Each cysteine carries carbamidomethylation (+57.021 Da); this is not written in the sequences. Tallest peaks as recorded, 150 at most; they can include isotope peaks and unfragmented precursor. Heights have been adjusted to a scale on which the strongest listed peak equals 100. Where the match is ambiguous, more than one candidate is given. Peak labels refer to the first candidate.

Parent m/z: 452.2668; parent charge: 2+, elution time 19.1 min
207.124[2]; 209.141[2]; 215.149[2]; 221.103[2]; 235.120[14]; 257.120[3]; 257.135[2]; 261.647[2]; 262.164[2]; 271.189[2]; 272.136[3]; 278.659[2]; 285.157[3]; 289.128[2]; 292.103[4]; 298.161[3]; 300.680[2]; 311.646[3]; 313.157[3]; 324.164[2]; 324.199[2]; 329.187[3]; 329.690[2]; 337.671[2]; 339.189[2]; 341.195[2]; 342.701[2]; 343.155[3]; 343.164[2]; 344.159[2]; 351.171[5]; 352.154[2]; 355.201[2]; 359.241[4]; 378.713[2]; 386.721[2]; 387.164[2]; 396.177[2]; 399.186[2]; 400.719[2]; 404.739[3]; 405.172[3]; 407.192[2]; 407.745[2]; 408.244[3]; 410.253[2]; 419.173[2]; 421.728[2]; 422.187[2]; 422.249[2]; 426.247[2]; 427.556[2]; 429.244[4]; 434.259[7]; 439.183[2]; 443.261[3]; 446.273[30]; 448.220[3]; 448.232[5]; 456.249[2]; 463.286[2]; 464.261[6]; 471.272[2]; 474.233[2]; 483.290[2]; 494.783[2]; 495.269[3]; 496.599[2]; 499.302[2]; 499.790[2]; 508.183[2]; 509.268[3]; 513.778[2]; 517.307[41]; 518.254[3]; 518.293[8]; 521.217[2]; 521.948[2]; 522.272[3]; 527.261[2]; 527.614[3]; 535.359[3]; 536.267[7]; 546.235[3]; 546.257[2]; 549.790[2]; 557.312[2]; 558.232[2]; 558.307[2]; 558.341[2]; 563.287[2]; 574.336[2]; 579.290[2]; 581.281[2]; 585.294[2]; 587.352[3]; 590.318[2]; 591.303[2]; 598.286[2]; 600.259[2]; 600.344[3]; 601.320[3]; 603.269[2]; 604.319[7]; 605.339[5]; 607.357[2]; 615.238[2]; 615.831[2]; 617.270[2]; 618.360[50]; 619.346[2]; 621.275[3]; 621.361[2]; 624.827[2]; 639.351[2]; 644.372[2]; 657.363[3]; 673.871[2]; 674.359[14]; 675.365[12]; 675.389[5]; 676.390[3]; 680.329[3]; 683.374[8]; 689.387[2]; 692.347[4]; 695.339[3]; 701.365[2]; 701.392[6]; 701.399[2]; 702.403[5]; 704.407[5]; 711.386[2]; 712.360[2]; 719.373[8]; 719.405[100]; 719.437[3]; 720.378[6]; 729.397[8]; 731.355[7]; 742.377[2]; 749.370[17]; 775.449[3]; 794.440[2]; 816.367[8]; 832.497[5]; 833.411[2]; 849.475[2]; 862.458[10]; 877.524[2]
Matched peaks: 300.680 [y6-H2O++], 359.241 [y3+], 407.745 [y8-H2O++], 429.244 [y4-NH3+], 443.261 [prec-H2O++], 446.273 [y4+], 499.302 [y5-H2O+], 517.307 [y5+], 600.344 [y6-H2O+], 618.360 [y6+], 701.392 [y7-H2O+], 719.405 [y7+], 832.497 [y8+]
Possible identities:
* ALTTASIAR	secure, 99%
Modifications: none
Chemical formula: C38H70N12O13
Precursor mass error: +0.6 ppm
Bond coverage: 6 of 8
Organism: Brucella abortus
Neutral mass: 902.519 Da
Probably mixed in: TKPHVNIGTIGHVDHGK [z=4] - 341.195 [y3+], 464.261 [b4+], 692.347 [y6+], 749.370 [y7+], 862.458 [y8+]

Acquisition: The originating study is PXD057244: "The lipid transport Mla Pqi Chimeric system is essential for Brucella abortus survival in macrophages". The material is from Brucella abortus. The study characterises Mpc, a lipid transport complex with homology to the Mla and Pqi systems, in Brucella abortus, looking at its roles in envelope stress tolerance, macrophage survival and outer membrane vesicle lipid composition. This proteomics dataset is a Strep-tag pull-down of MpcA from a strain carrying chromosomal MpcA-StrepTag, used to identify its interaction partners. Sample conditions: material: cell lysate; extract: Strep-tag affinity pull-down of MpcA (MagStrep XT beads). Digest: trypsin. The mass spectrometer was timsTOF Pro.